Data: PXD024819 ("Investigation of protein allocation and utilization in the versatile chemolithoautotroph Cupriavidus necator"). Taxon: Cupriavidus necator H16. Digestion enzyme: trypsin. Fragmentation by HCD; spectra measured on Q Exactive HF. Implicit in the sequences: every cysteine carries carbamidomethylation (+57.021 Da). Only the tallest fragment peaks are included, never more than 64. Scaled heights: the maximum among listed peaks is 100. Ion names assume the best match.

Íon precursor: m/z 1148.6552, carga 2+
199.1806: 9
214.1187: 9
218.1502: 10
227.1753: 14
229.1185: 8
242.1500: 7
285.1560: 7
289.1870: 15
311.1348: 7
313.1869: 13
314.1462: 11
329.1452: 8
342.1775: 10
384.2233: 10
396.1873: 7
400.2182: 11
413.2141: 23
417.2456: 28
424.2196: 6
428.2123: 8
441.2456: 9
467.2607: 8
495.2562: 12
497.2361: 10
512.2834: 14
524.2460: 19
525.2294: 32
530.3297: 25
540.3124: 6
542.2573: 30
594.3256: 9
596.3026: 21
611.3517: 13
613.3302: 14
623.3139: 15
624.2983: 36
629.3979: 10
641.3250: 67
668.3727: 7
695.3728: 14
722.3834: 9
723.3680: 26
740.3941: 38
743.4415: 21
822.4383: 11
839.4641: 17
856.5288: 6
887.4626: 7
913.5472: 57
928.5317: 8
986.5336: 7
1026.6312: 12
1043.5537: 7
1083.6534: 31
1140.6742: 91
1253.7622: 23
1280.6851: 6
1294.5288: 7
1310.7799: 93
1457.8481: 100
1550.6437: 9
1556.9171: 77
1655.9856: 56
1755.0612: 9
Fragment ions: 218.1502 y2 +AK, 289.1870 y3 +A, 417.2456 y4 +Q, 530.3297 y5 +I, 629.3979 y6 +V, 743.4415 y7 +N, 856.5288 y8 +L, 913.5472 y9 +G, 1026.6312 y10 +I, 1083.6534 y11 +G, 1140.6742 y12 +G, 1253.7622 y13 +L, 1310.7799 y14 +G, 1457.8481 y15 +F, 1556.9171 y16 +V, 1655.9856 y17 +V, 1755.0612 y18 +V, 229.1185 b2 +VE, 428.2123 b5 +AGA, 542.2573 b6 +N, 641.3250 b7 +V, 740.3941 b8 +V, 839.4641 b9 +V, 986.5336 b10 +F, 1043.5537 b11 +G, 400.2182 y4-NH3, 524.2460 b6-H2O, 525.2294 b6-NH3, 623.3139 b7-H2O, 624.2983 b7-NH3, 722.3834 b8-H2O, 723.3680 b8-NH3, 822.4383 b9-NH3, 613.3302 a7, 214.1187 int NV, 242.1500 int IQ, 285.1560 int ANV, 313.1869 int NVV, 314.1462 int AGAN, 329.1452 int EAGA, 342.1775 int GANV, 384.2233 int ANVV
ID: VEAGANVVVFGLGGIGLNVIQAAK, probability 0.99
Mods: none
Precursor error: +0.3 ppm
Share of listed intensity explained: 83%
Bond coverage: 19 of 23
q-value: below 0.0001
Protein: S-(hydroxymethyl)glutathione dehydrogenase (adhC, Q0K1Y8)
Observed mass: 2295.296 Da